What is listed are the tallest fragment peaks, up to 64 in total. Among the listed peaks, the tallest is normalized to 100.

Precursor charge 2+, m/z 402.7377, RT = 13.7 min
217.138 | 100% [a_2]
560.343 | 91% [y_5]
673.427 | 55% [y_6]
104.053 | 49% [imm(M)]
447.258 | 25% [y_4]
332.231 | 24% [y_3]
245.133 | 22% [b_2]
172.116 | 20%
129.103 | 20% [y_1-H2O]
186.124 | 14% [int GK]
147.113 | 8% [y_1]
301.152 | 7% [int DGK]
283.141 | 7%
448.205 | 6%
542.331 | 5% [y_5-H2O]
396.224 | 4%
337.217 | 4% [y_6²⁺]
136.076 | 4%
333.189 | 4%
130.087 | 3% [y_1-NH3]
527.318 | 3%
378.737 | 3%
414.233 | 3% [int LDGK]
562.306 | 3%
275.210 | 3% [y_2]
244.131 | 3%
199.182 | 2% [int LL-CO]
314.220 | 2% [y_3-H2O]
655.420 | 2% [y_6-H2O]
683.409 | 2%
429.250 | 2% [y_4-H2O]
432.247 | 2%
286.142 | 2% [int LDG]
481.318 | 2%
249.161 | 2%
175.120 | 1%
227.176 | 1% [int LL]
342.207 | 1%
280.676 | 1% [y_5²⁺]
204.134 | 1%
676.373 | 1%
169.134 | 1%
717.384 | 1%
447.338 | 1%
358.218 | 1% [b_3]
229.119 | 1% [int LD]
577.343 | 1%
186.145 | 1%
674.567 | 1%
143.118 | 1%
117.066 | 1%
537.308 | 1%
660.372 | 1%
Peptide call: MLLDGKK
ID confidence: 0.99
Could also be: none
Mods: none
Molecular formula: C35H65N9O10S
Precursor mass error: +4.1 ppm
Bond coverage: 6 of 6
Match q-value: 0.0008

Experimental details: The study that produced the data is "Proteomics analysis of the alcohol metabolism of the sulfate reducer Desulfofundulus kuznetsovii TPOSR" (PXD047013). In terms of species, the sample is from Desulfofundulus sp. TPOSR. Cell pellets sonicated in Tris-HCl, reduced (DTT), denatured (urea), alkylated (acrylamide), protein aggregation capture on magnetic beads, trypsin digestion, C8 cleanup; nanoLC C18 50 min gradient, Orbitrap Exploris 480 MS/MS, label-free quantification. Sample details: strain: TPOSR (DSM 110707); genome: GCF_011393055.1; material: cells; treatment: lactate (20 mM) as electron donor; time: mid-exponential phase. Peptides were generated by digestion with trypsin. Instrument: Orbitrap Exploris 480; fragmentation: HCD.